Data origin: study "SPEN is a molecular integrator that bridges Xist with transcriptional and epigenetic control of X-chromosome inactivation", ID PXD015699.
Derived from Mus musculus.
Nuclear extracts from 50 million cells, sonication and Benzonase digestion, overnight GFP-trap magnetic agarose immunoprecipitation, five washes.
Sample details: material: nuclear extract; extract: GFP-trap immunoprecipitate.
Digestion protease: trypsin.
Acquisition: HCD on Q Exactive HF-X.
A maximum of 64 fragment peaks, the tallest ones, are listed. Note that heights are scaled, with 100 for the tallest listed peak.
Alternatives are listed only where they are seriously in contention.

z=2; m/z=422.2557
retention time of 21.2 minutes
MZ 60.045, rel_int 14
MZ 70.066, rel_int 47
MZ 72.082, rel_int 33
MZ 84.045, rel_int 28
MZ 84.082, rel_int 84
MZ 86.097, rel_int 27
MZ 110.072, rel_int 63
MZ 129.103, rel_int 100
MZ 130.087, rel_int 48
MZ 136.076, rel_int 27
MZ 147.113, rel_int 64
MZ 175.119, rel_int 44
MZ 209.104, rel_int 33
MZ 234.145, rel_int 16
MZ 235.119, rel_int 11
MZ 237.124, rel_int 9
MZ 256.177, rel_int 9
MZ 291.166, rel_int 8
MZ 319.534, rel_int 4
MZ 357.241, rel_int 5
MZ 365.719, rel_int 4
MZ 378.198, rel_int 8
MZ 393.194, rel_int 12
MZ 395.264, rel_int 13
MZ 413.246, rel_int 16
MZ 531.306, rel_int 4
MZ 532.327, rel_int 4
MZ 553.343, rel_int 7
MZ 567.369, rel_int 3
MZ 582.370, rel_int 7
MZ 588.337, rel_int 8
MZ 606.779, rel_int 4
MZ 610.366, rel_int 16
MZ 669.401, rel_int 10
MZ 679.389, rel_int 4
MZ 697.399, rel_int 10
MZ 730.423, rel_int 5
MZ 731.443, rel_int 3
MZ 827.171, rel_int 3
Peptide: RVPLSGSK
Estimated confidence: 0.99
Close rivals: none close
Elemental formula: C36H66N12O11; Matched intensity: 66%; Cleavages seen: 5 of 7; Neutral mass: 842.497 Da; Order not fixed by the main ion series: R1-V2, P3-L4
Fragment annotation: 129.103 -> y1-18, 84.082 -> immonium K-17, 147.113 -> y1, 130.087 -> y1-17, 70.066 -> immonium P, 72.082 -> immonium V, 86.097 -> immonium L/I, 413.246 -> p-18^2, 234.145 -> y2, 610.366 -> b6, 60.045 -> immonium S, 697.399 -> b7, 669.401 -> y7-18, 256.177 -> b2, 378.198 -> y4, 291.166 -> y3, 588.337 -> y6, 553.343 -> b5, 582.370 -> a6, 679.389 -> b7-18